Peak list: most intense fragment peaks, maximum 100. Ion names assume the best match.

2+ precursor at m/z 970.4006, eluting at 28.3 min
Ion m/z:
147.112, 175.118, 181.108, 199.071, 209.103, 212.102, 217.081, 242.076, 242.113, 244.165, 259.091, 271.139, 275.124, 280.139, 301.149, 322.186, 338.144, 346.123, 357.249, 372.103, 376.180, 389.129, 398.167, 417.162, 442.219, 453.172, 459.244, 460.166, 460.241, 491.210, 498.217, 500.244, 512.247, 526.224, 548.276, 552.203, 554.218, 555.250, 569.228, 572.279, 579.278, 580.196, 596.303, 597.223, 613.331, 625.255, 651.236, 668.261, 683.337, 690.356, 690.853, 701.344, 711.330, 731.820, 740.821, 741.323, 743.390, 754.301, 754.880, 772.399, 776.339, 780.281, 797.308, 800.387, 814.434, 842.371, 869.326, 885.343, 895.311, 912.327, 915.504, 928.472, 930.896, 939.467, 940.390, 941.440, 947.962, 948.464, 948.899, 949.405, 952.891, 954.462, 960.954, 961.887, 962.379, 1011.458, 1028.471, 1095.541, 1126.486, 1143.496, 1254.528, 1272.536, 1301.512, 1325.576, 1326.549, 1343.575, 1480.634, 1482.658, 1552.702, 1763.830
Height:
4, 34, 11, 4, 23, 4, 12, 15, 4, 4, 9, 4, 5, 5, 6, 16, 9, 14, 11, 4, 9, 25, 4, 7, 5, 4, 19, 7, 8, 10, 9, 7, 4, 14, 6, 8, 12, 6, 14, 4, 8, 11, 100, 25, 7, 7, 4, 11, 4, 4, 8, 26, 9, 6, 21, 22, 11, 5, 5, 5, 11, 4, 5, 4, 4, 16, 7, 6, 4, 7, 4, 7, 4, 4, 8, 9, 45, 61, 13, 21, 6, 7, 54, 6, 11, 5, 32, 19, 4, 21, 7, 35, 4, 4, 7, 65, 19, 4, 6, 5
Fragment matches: 175.12 = y1, 181.11 = int. AH-CO, 209.10 = int. AH, 242.08 = b2-H2O, 259.09 = int. EE, 275.12 = int. HH, 280.14 = int. AHA, 322.19 = y2, 338.14 = int. EAH, 389.13 = b3, 442.22 = y3-NH3, 453.17 = int. HAED, 459.24 = y3, 460.17 = b4, 569.23 = a5, 579.28 = y4-NH3, 596.30 = y4, 597.22 = b5, 668.26 = b6, 711.33 = y5, 731.82 = y12-H2O++, 740.82 = y12++, 741.32 = y12++ iso1, 776.34 = y13++, 797.31 = b7, 842.37 = y6, 912.33 = b8, 941.44 = y7, 961.89 = precursor-NH3++, 1028.47 = y8, 1143.50 = y9, 1254.53 = y10-H2O, 1272.54 = y10, 1325.58 = y11-H2O, 1326.55 = y11-NH3, 1343.58 = y11, 1480.63 = y12
Proposed sequence: (+43.01)-SEEAHAEDSVMDHHFR, probability 0.99
Theoretical neutral mass: 1938.7915 Da | Precursor error: -2.5 ppm | Cleavages seen: 13 of 15 | Protein: SERPINE1 mRNA-binding protein 1 (SERBP1, Q8NC51) | Location: 330-345 | Taxon: Homo sapiens | Observed mass: 1938.787 Da

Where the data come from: Sample source (organism): Homo sapiens. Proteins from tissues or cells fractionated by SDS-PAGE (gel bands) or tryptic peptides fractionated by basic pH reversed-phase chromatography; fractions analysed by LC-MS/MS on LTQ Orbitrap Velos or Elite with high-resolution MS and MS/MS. Sample conditions: clinical group: histologically normal; time: adult; material: monocytes; extract: basic reversed-phase peptide fractionation; method: basic reversed-phase fractionation, LTQ Orbitrap Elite; fraction: 13. The peptides come from proteins digested with trypsin. Tandem mass spectra were obtained by HCD.